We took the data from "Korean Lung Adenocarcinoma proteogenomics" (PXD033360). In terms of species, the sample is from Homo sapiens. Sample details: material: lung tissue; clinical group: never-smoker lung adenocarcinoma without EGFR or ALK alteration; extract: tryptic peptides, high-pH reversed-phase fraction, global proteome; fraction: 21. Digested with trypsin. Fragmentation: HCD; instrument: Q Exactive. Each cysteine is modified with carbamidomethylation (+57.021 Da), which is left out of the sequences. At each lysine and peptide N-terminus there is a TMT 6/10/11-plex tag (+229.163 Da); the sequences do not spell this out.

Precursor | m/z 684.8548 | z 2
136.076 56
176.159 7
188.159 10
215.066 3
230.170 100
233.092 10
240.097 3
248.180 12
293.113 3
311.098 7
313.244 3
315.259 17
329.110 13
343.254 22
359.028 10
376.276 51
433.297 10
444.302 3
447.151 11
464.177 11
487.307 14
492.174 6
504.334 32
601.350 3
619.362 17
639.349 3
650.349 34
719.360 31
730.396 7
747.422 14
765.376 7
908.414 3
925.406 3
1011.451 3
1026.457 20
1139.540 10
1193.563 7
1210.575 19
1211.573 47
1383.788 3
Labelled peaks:
376.276 → y(1)
433.297 → y(2)
650.349 → y(4)
765.376 → y(5)
925.406 → y(6)
1026.457 → y(7)
343.254 → b(1)
444.302 → b(2)
719.360 → b(4)
315.259 → a(1)
230.170 → cleaved tag
Proposed peptide: LTCDGCGK - very strong
Modifications: only the fixed ones
Formula: C50[13C]8H99N13[15N]2O18S2
Theoretical neutral mass: 1367.6943 Da
Explained intensity: 46%
Bond coverage: 6 of 7
Precursor neutral mass: 1367.695 Da
Peptide ends: one end was not made by the enzyme